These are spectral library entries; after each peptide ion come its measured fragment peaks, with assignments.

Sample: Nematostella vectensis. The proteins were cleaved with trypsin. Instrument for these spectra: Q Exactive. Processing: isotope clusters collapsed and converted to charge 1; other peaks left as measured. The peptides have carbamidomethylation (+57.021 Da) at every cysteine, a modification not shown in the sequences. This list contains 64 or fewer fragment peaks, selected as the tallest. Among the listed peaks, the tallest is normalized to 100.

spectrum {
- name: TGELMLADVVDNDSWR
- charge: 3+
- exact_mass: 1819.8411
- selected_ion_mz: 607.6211
# peak_mz,INTENSITY %,label
129.102,15,
132.081,5,
136.076,6,
159.077,10,b2
159.092,6,imm W
171.150,4,
175.119,12,y1
187.072,8,int(GE)
187.108,14,int(DV-28)
206.100,19,
215.103,10,int(DV)
215.140,3,int(EL-28)
217.137,7,int(LM-28)
226.118,8,
228.134,4,
230.077,3,int(DN)
233.165,5,
243.133,6,int(EL)
244.130,9,
245.132,9,int(LM)
251.121,94,
260.197,11,
279.116,39,
286.140,3,int(ADV)
288.118,17,b3
300.156,13,int(GEL)
349.151,6,
361.199,6,y2
375.225,11,
383.192,6,b4-18
392.202,5,
401.202,12,b4
431.195,10,int(GELM)
439.219,5,
448.230,34,y3
456.238,4,
474.293,8,
514.228,7,b5-18
532.244,15,b5
544.279,3,
563.255,14,y4
617.334,4,a6
621.360,5,
627.319,7,b6-18
645.327,13,b6
660.272,4,y5-17
677.300,43,y5
708.389,12,
716.365,5,b7
774.320,3,y6-18
775.301,11,y6-17
792.326,100,y6
804.415,8,
813.384,4,b8-18
822.435,29,
831.391,25,b8
873.387,4,y7-18
874.369,5,y7-17
891.393,55,y7
918.499,4,
935.520,45,
990.456,5,y8
1082.585,14,
1105.493,6,y9
}
How sure: confident

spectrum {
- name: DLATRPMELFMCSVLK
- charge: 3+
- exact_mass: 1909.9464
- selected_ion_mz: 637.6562
# peak_mz,INTENSITY %,label
133.043,5,imm C(cam)
136.076,15,
138.091,2,
141.102,4,
147.112,9,y1
156.102,3,
157.134,2,int(LA-28)
171.113,1,
175.119,4,
183.113,6,
184.097,2,
185.128,1,int(LA)
187.144,5,
199.180,5,
201.123,69,a2
215.139,3,y4-17(2+)
217.136,1,
227.176,4,
228.134,4,
229.118,17,b2
233.165,2,
260.196,8,y2
274.122,1,
277.117,1,
302.151,3,
329.193,2,int(ATR)
359.265,1,y3
446.298,5,y4
457.722,1,b8(2+)
488.236,4,
504.243,2,
514.261,3,b9(2+)
538.227,1,
557.302,2,b5
578.300,1,
606.327,9,y5
619.347,2,
658.330,1,
686.333,7,
737.366,16,y6
756.379,1,
789.441,8,
799.407,3,
801.445,1,
832.925,3,y14-18(2+)
833.927,3,
884.433,9,y7
885.448,3,
886.449,4,a8
914.438,14,b8
946.483,3,
997.527,2,y8
999.529,1,a9
1027.523,11,b9
1047.559,1,
1077.528,4,
1126.567,1,y9
1173.600,10,
1306.554,1,
1324.595,2,
1423.650,3,
1465.681,1,
1611.799,21,y13
1682.840,100,y14
}
How sure: confident